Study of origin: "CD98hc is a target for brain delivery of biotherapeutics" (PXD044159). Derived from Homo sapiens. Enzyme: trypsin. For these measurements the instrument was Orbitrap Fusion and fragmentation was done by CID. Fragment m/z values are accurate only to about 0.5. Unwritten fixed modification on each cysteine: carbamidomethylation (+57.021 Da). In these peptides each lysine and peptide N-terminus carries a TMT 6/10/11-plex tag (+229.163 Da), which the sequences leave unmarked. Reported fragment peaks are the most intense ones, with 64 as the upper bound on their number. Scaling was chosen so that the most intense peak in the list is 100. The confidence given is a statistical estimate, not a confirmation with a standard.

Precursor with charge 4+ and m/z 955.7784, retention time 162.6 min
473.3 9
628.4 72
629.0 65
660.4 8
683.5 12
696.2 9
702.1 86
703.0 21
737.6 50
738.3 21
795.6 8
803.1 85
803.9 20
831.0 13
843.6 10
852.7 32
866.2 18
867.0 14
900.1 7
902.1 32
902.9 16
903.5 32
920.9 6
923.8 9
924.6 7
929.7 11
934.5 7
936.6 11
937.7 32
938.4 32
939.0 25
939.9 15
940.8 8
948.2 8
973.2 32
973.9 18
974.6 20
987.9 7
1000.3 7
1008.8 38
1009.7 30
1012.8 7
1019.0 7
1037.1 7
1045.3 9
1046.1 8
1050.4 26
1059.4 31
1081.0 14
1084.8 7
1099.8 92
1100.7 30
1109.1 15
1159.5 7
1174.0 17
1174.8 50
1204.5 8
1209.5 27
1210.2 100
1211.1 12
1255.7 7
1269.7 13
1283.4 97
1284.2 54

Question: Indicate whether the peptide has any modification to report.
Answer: Nope.

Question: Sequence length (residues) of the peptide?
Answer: A total of 35 residues.

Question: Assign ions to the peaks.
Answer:
y2 473.3
y10++ 628.4
b11++ 660.4
y4 683.5
b12++ 696.2
y11++ 702.1
y12++ 737.6
b14++ 795.6
y13++ 803.1
b15++ 831.0
y14++ 852.7
b17++ 902.1
b18++ 937.7
b19++ 973.2
y17++ 973.9
b20++ 1008.8
y19++ 1045.3
b21++ 1059.4
y20++ 1081.0
b22-H2O++ 1099.8
b23++ or y34+++ 1174.0
b24++ 1209.5
y10 1255.7
b25++ 1283.4

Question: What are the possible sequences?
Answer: AAQHQANQAAVAAQAAAAAATVMAFPPGALHPLPK, 99%

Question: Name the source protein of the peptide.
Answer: Muscleblind-like protein 2 (MBNL2, Q5VZF2), residues 246 to 280.

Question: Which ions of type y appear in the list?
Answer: y2, y4, y10, y11, y12, y13, y14, y17, y19 and y20.

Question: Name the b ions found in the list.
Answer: b11, b12, b14, b15, b17, b18, b19, b20, b21, b24 and b25.

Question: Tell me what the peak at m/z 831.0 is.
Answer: The ion at m/z 831.0 is b15++, corresponding to the first 15 residues (AAQHQANQAAVAAQA), charge 2+.